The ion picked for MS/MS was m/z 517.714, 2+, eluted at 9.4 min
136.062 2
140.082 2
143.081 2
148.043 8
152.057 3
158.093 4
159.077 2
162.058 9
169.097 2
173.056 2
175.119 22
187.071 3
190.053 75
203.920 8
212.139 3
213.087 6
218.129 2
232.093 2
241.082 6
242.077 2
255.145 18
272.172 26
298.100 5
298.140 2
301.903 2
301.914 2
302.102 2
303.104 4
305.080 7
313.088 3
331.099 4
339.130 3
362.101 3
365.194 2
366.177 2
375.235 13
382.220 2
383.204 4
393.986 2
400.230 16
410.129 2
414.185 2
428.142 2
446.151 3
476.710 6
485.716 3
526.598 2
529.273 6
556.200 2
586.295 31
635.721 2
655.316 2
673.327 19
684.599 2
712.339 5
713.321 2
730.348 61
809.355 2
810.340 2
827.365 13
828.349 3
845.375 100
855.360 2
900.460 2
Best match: (+42.01)-M(+15.99)DGSGEQPR (confidence 99%)
Chemical formula: C39H63N13O18S; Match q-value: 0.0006; Order taken from the database: none
Fragment annotation:
y1	175.119
y2	272.172
y3	400.230
y4	529.273
y5	586.295
y6	673.327
y7	730.348
y8	845.375
b1	190.053
b2	305.080
b3	362.101
y1-NH3	158.093
y2-NH3	255.145
y3-H2O	382.220
y3-NH3	383.204
y6-H2O	655.316
y7-H2O	712.339
y7-NH3	713.321
y8-H2O	827.365
y8-NH3	828.349
y8-H2O^2	414.185
b2-CH4SO	241.082
a1	162.058
precursor-CH4SO^2	485.716
internal GE-CO	159.077
internal DG	173.056
internal GE	187.071

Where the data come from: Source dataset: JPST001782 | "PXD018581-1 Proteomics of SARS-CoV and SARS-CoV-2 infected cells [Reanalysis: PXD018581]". Samples were multiplexed with TMT labelling, so each run holds several conditions. Recorded for this sample: organism: Homo sapiens; strain: H1299; material: cells. The enzyme used for digestion was trypsin. These spectra were measured on Q Exactive HF-X.